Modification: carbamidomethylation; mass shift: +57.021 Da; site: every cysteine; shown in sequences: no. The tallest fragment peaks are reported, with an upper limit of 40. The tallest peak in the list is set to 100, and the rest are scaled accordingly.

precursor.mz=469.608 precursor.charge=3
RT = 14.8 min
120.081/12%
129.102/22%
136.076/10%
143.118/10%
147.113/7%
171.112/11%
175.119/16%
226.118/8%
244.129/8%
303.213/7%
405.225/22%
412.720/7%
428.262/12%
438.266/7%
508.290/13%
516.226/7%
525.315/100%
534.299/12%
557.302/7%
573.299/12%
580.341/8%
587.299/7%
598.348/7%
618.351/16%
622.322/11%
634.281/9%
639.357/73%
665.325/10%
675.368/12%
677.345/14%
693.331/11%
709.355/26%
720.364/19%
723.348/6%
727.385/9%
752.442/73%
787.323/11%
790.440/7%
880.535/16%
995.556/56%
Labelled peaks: y1+ +R (175.119), y4+ +PVG (428.262), y5+ +P (525.315), y6+ +N (639.357), y7+ +L (752.442), y8+ +K (880.535), y9+ +D (995.556), b2+ +VA (171.112), y5-NH3+ (508.290), a2+ (143.118), DK internal (244.129)
Candidates:
1. VAAAVDKLNPPVGR, near certain
Modified residues: none | Calculated mass: 1405.8041 Da | Explained intensity: 55% | Bonds covered: 8 of 13 | Protein: anthranilate synthase (PPAR00522_LOCUS17232, A0A7S0YMU6) | Protein positions: 279-292 | Observed mass: 1405.802 Da | Order taken from the database: V1-A2, A3-V5, P11-G13

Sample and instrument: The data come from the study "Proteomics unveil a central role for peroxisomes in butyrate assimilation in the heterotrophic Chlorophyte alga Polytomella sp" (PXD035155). Source species: Polytomella sp. SAG 198.80. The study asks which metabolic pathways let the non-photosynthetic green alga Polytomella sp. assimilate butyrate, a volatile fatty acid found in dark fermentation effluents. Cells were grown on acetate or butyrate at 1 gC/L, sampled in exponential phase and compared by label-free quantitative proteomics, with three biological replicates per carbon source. Recorded for this sample: strain: SAG 198.80; material: cells; medium: HAP medium with acetate (1 gC/L); time: exponential growth phase. The protein sample was treated with trypsin for digestion. What were the spectra measured on? Q Exactive HF.